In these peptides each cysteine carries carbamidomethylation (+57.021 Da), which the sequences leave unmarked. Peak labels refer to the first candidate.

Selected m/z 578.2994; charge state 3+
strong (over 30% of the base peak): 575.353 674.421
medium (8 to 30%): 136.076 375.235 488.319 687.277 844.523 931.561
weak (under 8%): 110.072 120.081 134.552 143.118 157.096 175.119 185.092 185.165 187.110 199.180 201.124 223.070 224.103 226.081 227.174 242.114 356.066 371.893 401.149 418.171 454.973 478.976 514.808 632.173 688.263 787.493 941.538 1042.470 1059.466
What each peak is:
y5: 575.353
y6: 674.421
y4: 488.319
y8: 844.523
y3: 375.235
y9: 931.561
Y immonium: 136.076
b7-H2O: 687.277
b7-NH3: 688.263
int GPS-H2O: 224.103
b11: 1059.466
y7: 787.493
y10++: 514.808
int GPS: 242.114
b2-H2O: 226.081
int SI: 201.124
y1: 175.119
int PS: 185.092
int VS: 187.110
int PS-CO: 157.096
Peptide: ENGYGPSPSGLVSITVR
Certainty: almost certain, 99%
Runners-up: nothing close
Modified residues: none
Error: -1.6 ppm
Matched intensity: 82%
Bond coverage: 9 of 16
Protein match: Fc receptor-like protein 1 (FCRL1, Q96LA6)
Measured neutral mass: 1731.876 Da

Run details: Taxonomy: Homo sapiens. Fragmentation used: HCD.